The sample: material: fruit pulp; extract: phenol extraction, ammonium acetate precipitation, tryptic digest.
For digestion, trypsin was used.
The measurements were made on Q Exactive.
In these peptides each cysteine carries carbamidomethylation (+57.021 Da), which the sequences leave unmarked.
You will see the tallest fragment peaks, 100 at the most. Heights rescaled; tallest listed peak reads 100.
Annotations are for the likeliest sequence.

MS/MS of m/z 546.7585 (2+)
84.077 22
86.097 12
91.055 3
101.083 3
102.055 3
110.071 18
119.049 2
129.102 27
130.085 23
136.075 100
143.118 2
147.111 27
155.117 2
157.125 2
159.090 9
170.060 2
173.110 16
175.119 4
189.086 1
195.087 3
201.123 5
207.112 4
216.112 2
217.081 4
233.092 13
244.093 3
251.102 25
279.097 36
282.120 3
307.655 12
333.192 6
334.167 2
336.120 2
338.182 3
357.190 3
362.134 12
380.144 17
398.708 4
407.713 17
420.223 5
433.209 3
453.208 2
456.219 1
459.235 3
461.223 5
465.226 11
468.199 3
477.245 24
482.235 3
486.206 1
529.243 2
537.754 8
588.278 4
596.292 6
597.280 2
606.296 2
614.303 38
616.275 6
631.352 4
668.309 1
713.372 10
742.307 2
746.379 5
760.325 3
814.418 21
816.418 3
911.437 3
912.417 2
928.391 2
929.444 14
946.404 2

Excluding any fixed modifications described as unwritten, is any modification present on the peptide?
The answer is no.

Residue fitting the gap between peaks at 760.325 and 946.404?
A residue mass of 186.079, that of tryptophan (W), matches the observed gap of 186.079.

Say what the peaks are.
147.111 -> y(1); 333.192 -> y(2); 420.223 -> y(3); 477.245 -> y(4); 614.303 -> y(5); 307.655 -> y(5)²⁺; 713.372 -> y(6); 357.190 -> y(6)²⁺; 814.418 -> y(7); 407.713 -> y(7)²⁺; 929.444 -> y(8); 465.226 -> y(8)²⁺; 279.097 -> b(2); 380.144 -> b(3); 616.275 -> b(5); 760.325 -> b(7); 946.404 -> b(8); 129.102 -> y(1)-H2O; 130.085 -> y(1)-NH3; 459.235 -> y(4)-H2O; 596.292 -> y(5)-H2O; 597.280 -> y(5)-NH3; 398.708 -> y(7)-H2O²⁺; 911.437 -> y(8)-H2O; 912.417 -> y(8)-NH3; 456.219 -> y(8)-H2O²⁺; 362.134 -> b(3)-H2O; 742.307 -> b(7)-H2O; 928.391 -> b(8)-H2O; 251.102 -> a(2); 588.278 -> a(5); 537.754 -> parent-H2O²⁺; 189.086 -> internal-DT-CO; 195.087 -> internal-HG; 201.123 -> internal-TV; 217.081 -> internal-DT; 282.120 -> internal-HGS; 338.182 -> internal-TVH; 453.208 -> internal-DTVH; 468.199 -> internal-HGSW; 110.071 -> H immonium; 136.075 -> Y immonium; 159.090 -> W immonium

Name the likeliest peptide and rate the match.
YDTVHGSWK (99%)

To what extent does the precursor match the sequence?
The deviation from the calculated m/z of 546.7591 is -1.1 ppm.

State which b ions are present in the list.
b2, b3, b5, b7 and b8.

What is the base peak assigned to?
mz=136.075; ion=Y immonium; description=the immonium ion of tyrosine

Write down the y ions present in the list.
y1, y2, y3, y4, y5, y6, y7 and y8.